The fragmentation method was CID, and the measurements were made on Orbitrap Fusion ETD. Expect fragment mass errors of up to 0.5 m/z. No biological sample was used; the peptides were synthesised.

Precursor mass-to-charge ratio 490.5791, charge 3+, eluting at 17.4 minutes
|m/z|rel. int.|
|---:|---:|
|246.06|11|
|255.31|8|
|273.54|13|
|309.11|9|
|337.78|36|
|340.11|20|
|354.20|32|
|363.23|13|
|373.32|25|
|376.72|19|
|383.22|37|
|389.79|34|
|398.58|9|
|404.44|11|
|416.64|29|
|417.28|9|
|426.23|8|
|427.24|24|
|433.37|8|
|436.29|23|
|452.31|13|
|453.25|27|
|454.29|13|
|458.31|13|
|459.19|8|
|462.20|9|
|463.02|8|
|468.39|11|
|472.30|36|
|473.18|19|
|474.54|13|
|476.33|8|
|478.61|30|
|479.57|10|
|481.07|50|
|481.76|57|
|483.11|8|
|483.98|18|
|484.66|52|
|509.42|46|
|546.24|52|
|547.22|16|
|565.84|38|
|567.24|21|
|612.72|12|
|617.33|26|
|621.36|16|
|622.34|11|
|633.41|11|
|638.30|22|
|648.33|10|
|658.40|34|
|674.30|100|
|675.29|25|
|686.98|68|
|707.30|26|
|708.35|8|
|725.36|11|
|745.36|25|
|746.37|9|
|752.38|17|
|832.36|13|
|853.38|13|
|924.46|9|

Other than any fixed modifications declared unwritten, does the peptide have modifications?
No modifications to list.

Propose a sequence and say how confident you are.
PGGQLGGASAGAYHAR
Certainty: high, 99%

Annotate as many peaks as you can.
246.06 = y2, 383.22 = y3, 546.24 = y4, 617.33 = y5, 674.30 = y6, 337.78 = y6^2+, 745.36 = y7, 373.32 = y7^2+, 832.36 = y8, 416.64 = y8^2+, 452.31 = y9^2+, 481.07 = y10^2+, 509.42 = y11^2+, 565.84 = y12^2+, 658.40 = y14^2+, 686.98 = y15^2+, 340.11 = b4, 453.25 = b5, 567.24 = b7, 638.30 = b8, 725.36 = b9, 363.23 = b9^2+, 853.38 = b11, 427.24 = b11^2+, 924.46 = b12, 612.72 = b14^2+, 648.33 = b15^2+, 707.30 = b9-H2O, 354.20 = b9-H2O^2+, 389.79 = b10-H2O^2+, 484.66 = prec-H2O^3+, 547.22 = y4 M+1, 675.29 = y6 M+1, 708.35 = b9-H2O M+1, 746.37 = y7 M+1

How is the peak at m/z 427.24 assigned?
Identity of m/z 427.24: b11^2+ - the first 11 residues (PGGQLGGASAG), charge 2+.

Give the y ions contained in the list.
y2, y3, y4, y5, y6, y7, y8, y9, y10, y11, y12, y14 and y15.

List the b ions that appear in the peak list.
b4, b5, b7, b8, b9, b11, b12, b14 and b15.